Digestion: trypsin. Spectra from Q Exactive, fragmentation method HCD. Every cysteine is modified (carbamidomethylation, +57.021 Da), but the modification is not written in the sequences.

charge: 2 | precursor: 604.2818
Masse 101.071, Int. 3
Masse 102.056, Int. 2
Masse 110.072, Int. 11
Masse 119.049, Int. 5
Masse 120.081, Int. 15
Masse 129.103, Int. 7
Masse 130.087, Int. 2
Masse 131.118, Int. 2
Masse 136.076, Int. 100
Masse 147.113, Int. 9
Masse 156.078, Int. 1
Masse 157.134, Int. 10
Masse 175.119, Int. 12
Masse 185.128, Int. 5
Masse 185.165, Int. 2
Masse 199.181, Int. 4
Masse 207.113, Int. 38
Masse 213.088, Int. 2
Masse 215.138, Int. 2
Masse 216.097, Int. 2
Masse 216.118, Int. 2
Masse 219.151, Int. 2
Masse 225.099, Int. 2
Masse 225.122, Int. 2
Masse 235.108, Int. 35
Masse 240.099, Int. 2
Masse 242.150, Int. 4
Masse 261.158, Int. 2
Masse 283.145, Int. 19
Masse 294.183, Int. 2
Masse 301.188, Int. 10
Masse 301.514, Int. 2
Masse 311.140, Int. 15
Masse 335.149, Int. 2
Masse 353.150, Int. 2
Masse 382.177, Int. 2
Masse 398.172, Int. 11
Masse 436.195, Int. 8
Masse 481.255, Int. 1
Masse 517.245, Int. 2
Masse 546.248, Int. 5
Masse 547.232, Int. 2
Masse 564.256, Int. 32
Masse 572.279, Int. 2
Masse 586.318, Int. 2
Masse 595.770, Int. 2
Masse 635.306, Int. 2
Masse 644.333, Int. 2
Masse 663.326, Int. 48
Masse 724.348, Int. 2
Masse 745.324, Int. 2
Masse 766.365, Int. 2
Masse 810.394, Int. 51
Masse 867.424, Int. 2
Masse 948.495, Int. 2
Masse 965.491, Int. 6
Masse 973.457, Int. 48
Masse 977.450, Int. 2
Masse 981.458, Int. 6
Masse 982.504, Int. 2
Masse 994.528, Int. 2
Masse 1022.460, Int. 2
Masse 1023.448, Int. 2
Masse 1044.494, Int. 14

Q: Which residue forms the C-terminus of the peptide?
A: Residue: arginine (R).

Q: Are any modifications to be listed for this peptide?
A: No, none.

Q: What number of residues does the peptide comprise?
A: Length: 9 residues.

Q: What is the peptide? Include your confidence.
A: YAYFVQTCR
Match probability: 0.99

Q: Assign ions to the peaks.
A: [(175.12, "y1"), (335.15, "y2"), (436.20, "y3"), (564.26, "y4"), (663.33, "y5"), (810.39, "y6"), (973.46, "y7"), (1044.49, "y8"), (235.11, "b2"), (398.17, "b3"), (546.25, "y4-H2O"), (547.23, "y4-NH3"), (207.11, "a2"), (595.77, "precursor-NH3²⁺"), (283.15, "int. YF-CO"), (311.14, "int. YF"), (382.18, "int. AYF"), (101.07, "imm(Q)"), (120.08, "imm(F)"), (136.08, "imm(Y)")]

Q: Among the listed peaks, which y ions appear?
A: y1, y2, y3, y4, y5, y6, y7 and y8.

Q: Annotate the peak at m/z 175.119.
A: The signal at m/z 175.119 corresponds to y1, namely the last residue (R), charge 1+.